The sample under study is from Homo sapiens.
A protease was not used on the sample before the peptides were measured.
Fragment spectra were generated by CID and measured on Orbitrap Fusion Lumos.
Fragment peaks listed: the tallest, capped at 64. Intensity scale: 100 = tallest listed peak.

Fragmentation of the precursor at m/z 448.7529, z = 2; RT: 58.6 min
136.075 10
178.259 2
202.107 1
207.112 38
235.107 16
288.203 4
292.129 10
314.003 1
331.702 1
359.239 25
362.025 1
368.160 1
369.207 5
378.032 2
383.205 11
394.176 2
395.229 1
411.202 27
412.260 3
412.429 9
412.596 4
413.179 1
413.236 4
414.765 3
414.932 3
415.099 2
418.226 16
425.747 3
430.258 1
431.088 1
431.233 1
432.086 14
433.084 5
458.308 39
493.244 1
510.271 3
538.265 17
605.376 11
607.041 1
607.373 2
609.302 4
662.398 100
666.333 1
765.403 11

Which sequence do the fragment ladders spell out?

The precursor appears at m/z 448.7529 with charge 2+; its neutral mass is 895.491 Da.

y series | from C-terminus | start H2O + H+ (19.018):
y2 288.203: +269.185 = a gap consistent with L/I + R
y3 359.239: +71.036 = A
y4 458.308: +99.069 = V
y5 605.376: +147.068 = F
y6 662.398: +57.022 = G
Intact peptide (MH+) less the final y ion: 234.10 = a gap consistent with A + Y, or F + S, or H + P

b-ion ladder, read starting at the N-terminus, from a single proton (1.007):
b2 235.107: +234.100 = a gap consistent with A + Y, or F + S, or H + P
b3 292.129: +57.022 = G
b5 538.265: +246.136 = a gap consistent with F + V
b6 609.302: +71.037 = A
b7 765.403: +156.101 = R
Between the last b ion and the whole peptide (MH+ - H2O): 113.08 = L/I

That gives <gap 234.100>GFVARL; these steps do not settle the rest. L is written for L/I.

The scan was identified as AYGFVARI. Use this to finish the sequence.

Gap 234.100 -> AY (234.100)
Its calculated mass is 895.492 Da, and the precursor gives 895.491.

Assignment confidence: 99%
Assignments: 288.203 y(2) | 359.239 y(3) | 458.308 y(4) | 605.376 y(5) | 662.398 y(6) | 331.702 y(6)^2+ | 413.236 y(7)^2+ | 235.107 b(2) | 292.129 b(3) | 538.265 b(5) | 609.302 b(6) | 765.403 b(7) | 383.205 b(7)^2+ | 207.112 a(2) | 510.271 a(5) | 368.160 int(YGF) | 136.075 immonium Y